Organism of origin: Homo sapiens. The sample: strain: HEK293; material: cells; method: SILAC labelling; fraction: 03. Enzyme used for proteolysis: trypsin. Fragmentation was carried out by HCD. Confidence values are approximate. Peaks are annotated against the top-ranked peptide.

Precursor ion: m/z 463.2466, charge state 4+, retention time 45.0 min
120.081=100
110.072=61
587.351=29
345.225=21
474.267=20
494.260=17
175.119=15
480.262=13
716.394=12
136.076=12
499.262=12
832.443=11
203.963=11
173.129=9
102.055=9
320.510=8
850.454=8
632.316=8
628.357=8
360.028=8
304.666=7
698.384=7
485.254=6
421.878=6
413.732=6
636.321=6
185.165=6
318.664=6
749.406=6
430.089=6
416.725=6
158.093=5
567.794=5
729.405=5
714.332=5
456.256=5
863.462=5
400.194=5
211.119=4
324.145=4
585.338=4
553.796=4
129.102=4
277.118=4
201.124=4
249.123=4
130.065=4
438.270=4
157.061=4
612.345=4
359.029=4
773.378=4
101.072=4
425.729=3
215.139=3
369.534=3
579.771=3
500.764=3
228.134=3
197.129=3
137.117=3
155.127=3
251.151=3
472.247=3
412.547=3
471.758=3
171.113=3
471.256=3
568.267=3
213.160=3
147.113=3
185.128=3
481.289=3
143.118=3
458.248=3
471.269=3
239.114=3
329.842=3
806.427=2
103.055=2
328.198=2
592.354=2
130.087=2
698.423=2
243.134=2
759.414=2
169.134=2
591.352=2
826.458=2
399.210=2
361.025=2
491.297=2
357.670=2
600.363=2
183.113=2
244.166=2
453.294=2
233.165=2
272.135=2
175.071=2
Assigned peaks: 175.119 = y1; 345.225 = y3; 474.267 = y4; 587.351 = y5; 716.394 = y6; 863.462 = y7; 500.764 = y8^2+; 272.135 = b2; 400.194 = b3; 499.262 = b4; 636.321 = b5; 318.664 = b5^2+; 749.406 = b6; 850.454 = b7; 425.729 = b7^2+; 494.260 = b8^2+; 329.842 = b8^3+; 567.794 = b9^2+; 632.316 = b10^2+; 421.878 = b10^3+; 158.093 = y1-NH3; 328.198 = y3-NH3; 456.256 = y4-H2O; 698.384 = y6-H2O; 832.443 = b7-H2O; 416.725 = b7-H2O^2+; 485.254 = b8-H2O^2+; 773.378 = b13-NH3^2+; 471.269 = a4; 143.118 = int GL-CO; 171.113 = int GL; 197.129 = int LT-H2O; 211.119 = int TH-CO; 215.139 = int LT; 228.134 = int QV; 239.114 = int TH; 243.134 = int EL; 249.123 = int FE-CO; 251.151 = int HL; 277.118 = int FE; 101.072 = Imm-Q; 102.055 = Imm-E; 110.072 = Imm-H; 120.081 = Imm-F
Interpretation: DRQVHLTHFELEGLR
Match confidence: near certain, 99%
Elemental formula: C81H128N26O24 | Theoretical neutral mass: 1848.9595 Da | Mass error: -1.2 ppm | Matched intensity: 67% | Backbone bonds with an ion: 12 of 14 | From protein: Lysine-specific demethylase 2A (KDM2A, Q9Y2K7) | Position in protein: 448-462 | Stretches of unproven order: D1-R2, G13-L14